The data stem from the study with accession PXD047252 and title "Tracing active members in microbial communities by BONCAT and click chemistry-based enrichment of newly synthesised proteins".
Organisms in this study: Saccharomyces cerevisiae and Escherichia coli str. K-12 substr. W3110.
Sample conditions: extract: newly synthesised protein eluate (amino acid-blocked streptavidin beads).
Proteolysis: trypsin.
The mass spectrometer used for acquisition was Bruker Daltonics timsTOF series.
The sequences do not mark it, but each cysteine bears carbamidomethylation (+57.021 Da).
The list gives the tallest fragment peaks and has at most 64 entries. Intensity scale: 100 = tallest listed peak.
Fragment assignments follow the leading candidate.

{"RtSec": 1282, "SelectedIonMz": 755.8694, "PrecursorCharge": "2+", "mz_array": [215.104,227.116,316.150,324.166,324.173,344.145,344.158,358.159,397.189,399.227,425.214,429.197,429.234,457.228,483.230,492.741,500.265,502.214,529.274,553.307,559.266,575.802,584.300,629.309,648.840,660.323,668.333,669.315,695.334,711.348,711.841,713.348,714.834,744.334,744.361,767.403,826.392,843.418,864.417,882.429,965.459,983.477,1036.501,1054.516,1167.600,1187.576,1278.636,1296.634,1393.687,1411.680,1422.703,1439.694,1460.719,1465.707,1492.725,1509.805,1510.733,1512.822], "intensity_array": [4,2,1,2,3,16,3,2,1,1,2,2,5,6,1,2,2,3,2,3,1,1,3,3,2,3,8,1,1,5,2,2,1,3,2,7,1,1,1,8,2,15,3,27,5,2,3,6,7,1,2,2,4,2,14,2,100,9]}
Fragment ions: 215.104: b2; 227.116: y2; 316.150: a3; 324.166: y3; 344.145: b3; 358.159: DEI internal; 425.214: y4; 429.197: DEIA internal; 429.234: a4; 457.228: b4; 483.230: y9-H2O(2+); 553.307: y5; 584.300: y11(2+); 629.309: b6; 668.333: y6; 711.348: b13(2+); 744.334: b7; 767.403: y7; 843.418: b8; 864.417: y8-H2O; 882.429: y8; 965.459: y9-H2O; 983.477: y9; 1036.501: y10-H2O; 1054.516: y10; 1167.600: y11; 1187.576: b11; 1278.636: y12-H2O; 1296.634: y12; 1411.680: y13; 1510.733: p
Top hit: VDEIATDVDKTPHA 99%
Modifications: none
Chemical formula: C64H103N17O25
Monoisotopic mass: 1509.7311 Da
Precursor error: -4.5 ppm
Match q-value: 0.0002
Precursor neutral mass: 1509.724 Da
Specificity: one end was not made by the enzyme